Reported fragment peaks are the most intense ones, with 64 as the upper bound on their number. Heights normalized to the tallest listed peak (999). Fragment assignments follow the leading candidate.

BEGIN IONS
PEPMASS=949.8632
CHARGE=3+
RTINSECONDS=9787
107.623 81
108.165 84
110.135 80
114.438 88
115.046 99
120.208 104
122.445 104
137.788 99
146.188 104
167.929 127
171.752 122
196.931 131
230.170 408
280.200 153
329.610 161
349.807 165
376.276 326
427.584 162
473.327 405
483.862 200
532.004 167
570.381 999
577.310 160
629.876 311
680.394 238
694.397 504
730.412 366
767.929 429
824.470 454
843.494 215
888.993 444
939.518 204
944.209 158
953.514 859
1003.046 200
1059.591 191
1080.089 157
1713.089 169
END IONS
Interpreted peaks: 376.276 (y1) | 473.327 (y2) | 570.381 (y3) | 730.412 (y4) | 843.494 (y5) | 629.876 (b7^2) | 694.397 (b8^2) | 767.929 (b9^2) | 824.470 (b10^2) | 888.993 (b11^2) | 953.514 (b12^2) | 1003.046 (b13^2) | 1059.591 (b14^2) | 230.170 (intact tag)
Shortlist:
1. (tmt)-TDVNK(tmt)IEEFLEEVLC(cam)PPK(tmt) (prob. 0.99)
Mods: a TMT 6/10/11-plex tag on the N-terminus, a TMT 6/10/11-plex tag on K5, carbamidomethylation on C15 and a TMT 6/10/11-plex tag on K18
Elemental formula: C120[13C]12H214N25[15N]3O38S
Share of listed intensity explained: 65%
Cleavages seen: 11 of 17
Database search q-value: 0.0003
Residues whose order the peaks leave open: T1-E7

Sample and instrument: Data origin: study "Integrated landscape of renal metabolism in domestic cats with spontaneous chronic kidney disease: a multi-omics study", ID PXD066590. The biological material was derived from Felis catus. Recorded for this sample: material: kidney medulla. Proteins were proteolysed with trypsin. Source instrument: Orbitrap Fusion Lumos.